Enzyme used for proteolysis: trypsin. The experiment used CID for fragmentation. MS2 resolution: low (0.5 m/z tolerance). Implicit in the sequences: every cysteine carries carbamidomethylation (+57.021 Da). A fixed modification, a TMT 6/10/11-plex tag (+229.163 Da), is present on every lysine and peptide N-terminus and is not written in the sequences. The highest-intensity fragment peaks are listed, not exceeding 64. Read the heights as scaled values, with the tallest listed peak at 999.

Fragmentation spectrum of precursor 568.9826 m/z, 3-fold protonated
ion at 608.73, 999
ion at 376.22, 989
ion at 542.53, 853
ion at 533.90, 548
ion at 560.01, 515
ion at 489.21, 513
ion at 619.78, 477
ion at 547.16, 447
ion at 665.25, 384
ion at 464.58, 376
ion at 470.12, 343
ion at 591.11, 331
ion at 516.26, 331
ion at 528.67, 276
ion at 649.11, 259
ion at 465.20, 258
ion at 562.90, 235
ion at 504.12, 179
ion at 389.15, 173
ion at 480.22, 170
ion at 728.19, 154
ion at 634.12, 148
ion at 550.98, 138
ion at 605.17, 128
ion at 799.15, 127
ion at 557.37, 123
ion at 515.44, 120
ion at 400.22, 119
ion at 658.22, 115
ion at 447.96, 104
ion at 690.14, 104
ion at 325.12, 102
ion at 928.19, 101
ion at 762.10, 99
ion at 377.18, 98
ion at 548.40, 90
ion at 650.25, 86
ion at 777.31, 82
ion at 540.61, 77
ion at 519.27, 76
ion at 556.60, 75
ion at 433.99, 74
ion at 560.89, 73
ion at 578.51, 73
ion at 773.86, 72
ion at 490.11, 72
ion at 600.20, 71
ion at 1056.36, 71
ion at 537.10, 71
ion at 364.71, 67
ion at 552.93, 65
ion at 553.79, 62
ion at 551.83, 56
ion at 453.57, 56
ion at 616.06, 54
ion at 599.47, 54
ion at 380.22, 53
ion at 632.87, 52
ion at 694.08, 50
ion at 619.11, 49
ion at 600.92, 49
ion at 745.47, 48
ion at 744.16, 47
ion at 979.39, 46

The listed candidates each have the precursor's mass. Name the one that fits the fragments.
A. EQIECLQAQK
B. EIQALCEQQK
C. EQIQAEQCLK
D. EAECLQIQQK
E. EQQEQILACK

Which one? C, EQIQAEQCLK. Totals of matched b and y ions: 5 for A, 5 for B, 13 for C, 4 for D and 2 for E.

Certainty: secure, 99%
Peak labels:
y1+ 376.22
y2+ 489.21
y3+ 649.11
y3++ 325.12
y4+ 777.31
y4++ 389.15
y5++ 453.57
b3+ 600.20
b4+ 728.19
b5+ 799.15
b5++ 400.22
b6+ 928.19
b6++ 464.58
b7+ 1056.36
b7++ 528.67
b8++ 608.73
b9++ 665.25
y6-H2O++ 480.22
precursor-H2O+++ 562.90
y1+ isotope 377.18
y2+ isotope 490.11
y3+ isotope 650.25